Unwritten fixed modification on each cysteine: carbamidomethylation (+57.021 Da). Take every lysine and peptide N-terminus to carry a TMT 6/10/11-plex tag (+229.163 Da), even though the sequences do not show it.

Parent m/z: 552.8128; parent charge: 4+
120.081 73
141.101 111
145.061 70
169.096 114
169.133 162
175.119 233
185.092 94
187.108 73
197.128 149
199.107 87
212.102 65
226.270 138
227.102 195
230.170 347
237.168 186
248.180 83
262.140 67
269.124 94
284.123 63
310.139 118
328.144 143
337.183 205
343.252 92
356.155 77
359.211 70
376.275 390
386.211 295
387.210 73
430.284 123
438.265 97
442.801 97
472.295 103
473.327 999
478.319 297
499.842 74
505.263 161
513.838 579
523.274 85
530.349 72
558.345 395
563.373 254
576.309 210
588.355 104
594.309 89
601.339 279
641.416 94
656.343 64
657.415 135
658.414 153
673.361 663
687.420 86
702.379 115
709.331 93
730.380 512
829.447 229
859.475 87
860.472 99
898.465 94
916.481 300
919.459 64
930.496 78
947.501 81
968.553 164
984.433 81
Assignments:
175.119,y1
230.170,cleaved tag
262.140,y4++
386.211,y3
442.801,b4++
478.319,b5++
505.263,y4-H2O
513.838,b6++
523.274,y4
563.373,b7++
594.309,y5
641.416,b9++
709.331,y6
984.433,y9
Suggested sequence: KPSIAAVVGSMDAHPNR
Confidence in the match: 99%
Mods: only the fixed ones
Theoretical neutral mass: 2207.2251 Da
Precursor mass error: -1.3 ppm
Backbone bonds with an ion: 11 of 16
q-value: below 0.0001
Organism: Homo sapiens

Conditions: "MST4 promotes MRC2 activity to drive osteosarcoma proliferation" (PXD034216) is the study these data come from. Species sampled: Homo sapiens. Sample conditions: strain: SaOS-2; material: osteosarcoma cells; tmt mix: MST4 overexpression and empty vector control, three replicates each. Digestion was done with trypsin. Peptides were fragmented with HCD and the spectra were recorded on Orbitrap Fusion.